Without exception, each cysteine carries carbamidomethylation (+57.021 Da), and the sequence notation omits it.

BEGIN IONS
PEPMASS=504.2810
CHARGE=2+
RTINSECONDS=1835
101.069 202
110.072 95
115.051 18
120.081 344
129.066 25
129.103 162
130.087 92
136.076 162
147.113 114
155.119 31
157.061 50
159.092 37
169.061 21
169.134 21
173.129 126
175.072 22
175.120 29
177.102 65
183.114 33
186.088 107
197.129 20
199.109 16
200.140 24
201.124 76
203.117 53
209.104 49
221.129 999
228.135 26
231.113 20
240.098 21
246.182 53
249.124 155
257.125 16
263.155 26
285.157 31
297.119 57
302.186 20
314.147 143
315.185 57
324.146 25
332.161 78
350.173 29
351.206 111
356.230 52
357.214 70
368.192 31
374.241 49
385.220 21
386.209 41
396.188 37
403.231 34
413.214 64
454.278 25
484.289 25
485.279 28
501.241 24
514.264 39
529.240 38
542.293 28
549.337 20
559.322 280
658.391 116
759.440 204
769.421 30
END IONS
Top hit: TFTVGQQVK - 99%
Calculated monoisotopic mass: 1006.5447 Da; Precursor error: +2.7 ppm; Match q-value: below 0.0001; Source protein: Transcription termination/antitermination protein NusG (nusG, A0A0B7GX15); Protein positions: 131-139
Identified fragments: y(1) (147.113); y(2) (246.182); y(3) (374.241); y(5) (559.322); y(6) (658.391); y(7) (759.440); b(2) (249.124); b(3) (350.173); y(1)-H2O (129.103); y(1)-NH3 (130.087); y(3)-H2O (356.230); y(3)-NH3 (357.214); y(4)-H2O (484.289); y(4)-NH3 (485.279); y(5)-NH3 (542.293); b(2)-H2O (231.113); b(3)-H2O (332.161); a(2) (221.129); int. TV-CO (173.129); int. TV-H2O (183.114); int. GQ (186.088); int. QV-CO (200.140); int. TV (201.124); int. QV (228.135); int. QQ (257.125); int. VGQ (285.157); int. GQQ (314.147); int. VGQQ (413.214); immonium F (120.081)

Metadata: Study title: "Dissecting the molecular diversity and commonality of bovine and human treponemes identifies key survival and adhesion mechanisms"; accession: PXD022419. The peptides result from digestion with trypsin. The mass spectrometer used for acquisition was Q Exactive.